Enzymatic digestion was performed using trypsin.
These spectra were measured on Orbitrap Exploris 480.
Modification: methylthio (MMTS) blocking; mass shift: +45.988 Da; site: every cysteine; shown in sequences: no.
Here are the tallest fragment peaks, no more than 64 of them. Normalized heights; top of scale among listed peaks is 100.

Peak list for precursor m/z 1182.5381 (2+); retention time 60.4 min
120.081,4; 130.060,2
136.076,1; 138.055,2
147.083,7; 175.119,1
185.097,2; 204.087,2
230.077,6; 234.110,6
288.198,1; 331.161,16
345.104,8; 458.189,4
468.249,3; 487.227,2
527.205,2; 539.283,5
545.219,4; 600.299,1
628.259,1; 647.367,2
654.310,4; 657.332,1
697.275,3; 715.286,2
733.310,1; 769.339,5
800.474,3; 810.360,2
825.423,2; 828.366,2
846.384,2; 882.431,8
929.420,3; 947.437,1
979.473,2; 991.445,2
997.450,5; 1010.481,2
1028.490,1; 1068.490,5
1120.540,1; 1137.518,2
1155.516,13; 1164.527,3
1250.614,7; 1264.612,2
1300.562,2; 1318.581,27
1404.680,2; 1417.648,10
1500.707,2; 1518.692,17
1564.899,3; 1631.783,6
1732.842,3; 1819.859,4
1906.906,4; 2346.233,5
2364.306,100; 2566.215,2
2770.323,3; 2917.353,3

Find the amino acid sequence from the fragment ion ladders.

The precursor ion at m/z 1182.5381 carries charge 2+, so its neutral mass is 2363.062 Da.

Series: y; read from: C-terminus; start: water plus a proton (19.018):
y? 468.249: +449.231 = a stretch of undetermined residues
y? 539.283: +71.034 = A
y? 654.310: +115.027 = D
y? 769.339: +115.029 = D
y? 882.431: +113.092 = L/I
y? 997.450: +115.019 = D
y? 1068.490: +71.040 = A
y? 1155.516: +87.026 = S
y? 1318.581: +163.065 = Y
y? 1417.648: +99.067 = V
y? 1518.692: +101.044 = T
y? 1631.783: +113.091 = L/I
y? 1732.842: +101.059 = T
y? 1819.859: +87.017 = S
y? 1906.906: +87.047 = S
Interval from the last y ion to the full peptide (MH+): 457.16 = a stretch of undetermined residues

b series, N-terminal end first, starting from the mass of a proton (1.007):
b2 230.077: +229.070 = a gap that fits D + N (order open)
b3 345.104: +115.027 = D
b4 458.189: +113.085 = L/I
b5 545.219: +87.030 = S
b7 733.310: +188.091 = a gap that fits S + T (order open)
b8 846.384: +113.074 = L/I
b9 947.437: +101.053 = T

Result: [gap 229.070]DLSSTLTVYSADLDDA[gap 449.231], incomplete where a mass is shown. L stands for leucine or isoleucine, which have the same mass.

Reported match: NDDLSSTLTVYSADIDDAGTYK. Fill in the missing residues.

229.070 Da is ND, whose residues add up to 229.070.
449.231 Da is GTYK, whose residues add up to 449.227.
Total: 2363.065 Da calculated, 2363.062 Da from the precursor.

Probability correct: 0.99
Ions assigned: immonium Y 136.076, b2 230.077, b3 345.104, b4 458.189, y4 468.249, b5-H2O 527.205, y5 539.283, b5 545.219, y6 654.310, b7-H2O 715.286, b7 733.310, y7 769.339, b8-H2O 828.366, b8 846.384, y8 882.431, b9-H2O 929.420, b9 947.437, y9 997.450, y19^2+ 1010.481, b10-H2O 1028.490, y10 1068.490, y11-H2O 1137.518, y11 1155.516, y12-H2O 1300.562, y12 1318.581, y13 1417.648, y14 1518.692, y15 1631.783, y16 1732.842, y17 1819.859, y18 1906.906